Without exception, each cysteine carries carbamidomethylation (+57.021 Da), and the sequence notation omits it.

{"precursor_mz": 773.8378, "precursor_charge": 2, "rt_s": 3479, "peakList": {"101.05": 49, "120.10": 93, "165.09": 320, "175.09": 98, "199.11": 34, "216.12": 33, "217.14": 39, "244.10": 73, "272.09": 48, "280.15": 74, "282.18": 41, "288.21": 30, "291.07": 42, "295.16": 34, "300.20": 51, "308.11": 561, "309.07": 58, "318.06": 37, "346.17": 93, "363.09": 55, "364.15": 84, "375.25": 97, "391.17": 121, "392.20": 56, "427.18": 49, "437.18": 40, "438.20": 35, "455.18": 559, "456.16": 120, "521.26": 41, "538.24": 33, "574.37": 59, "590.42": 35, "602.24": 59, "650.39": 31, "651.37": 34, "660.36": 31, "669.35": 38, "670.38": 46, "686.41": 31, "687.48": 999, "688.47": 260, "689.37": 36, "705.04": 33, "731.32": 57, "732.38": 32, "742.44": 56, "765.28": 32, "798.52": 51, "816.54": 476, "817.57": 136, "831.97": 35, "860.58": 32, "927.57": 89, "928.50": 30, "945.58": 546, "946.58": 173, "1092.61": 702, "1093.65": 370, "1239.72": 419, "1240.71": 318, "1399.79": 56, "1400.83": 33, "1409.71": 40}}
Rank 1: M[Oxidation]CFFEEPSQSLR - high
Calculated mass: 1545.6592 Da | Mass error: +1.2 ppm | Matched intensity: 78% | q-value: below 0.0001 | Source protein: Alveolin domain containing intermediate filament IMC15 (ALV5, A0A125YIK3) | Protein positions: 111-122 | Species: Toxoplasma gondii | Neutral mass: 1545.661 Da | Residues the ladder does not order: S8-Q9
Fragment matches: 687.48 (y6) | 1092.61 (y9) | 308.11 (b2) | 455.18 (b3) | 945.58 (y8) | 816.54 (y7) | 1239.72 (y10) | 1093.65 (y9 isotope) | 1240.71 (y10 isotope) | 688.47 (y6 isotope) | 946.58 (y8 isotope) | 817.57 (y7 isotope) | 456.16 (b3 isotope) | 175.09 (y1) | 375.25 (y3) | 927.57 (y8-H2O) | 280.15 (a2) | 574.37 (a4) | 602.24 (b4) | 731.32 (b5) | 1399.79 (y11) | 798.52 (y7-H2O) | 427.18 (a3) | 670.38 (y6-NH3) | 291.07 (b2-NH3) | 437.18 (b3-H2O) | 669.35 (y6-H2O) | 590.42 (y5) | 1400.83 (y11 isotope) | 732.38 (b5 isotope) | 288.21 (y2)

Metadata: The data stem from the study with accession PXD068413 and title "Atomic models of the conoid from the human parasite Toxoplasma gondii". Taxon: Toxoplasma gondii. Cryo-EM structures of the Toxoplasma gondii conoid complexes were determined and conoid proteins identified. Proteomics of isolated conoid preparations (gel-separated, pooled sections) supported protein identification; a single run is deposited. Enzyme used for proteolysis: trypsin. Measured on Orbitrap Eclipse. Low-resolution MS/MS; allow 0.5 m/z on fragment masses.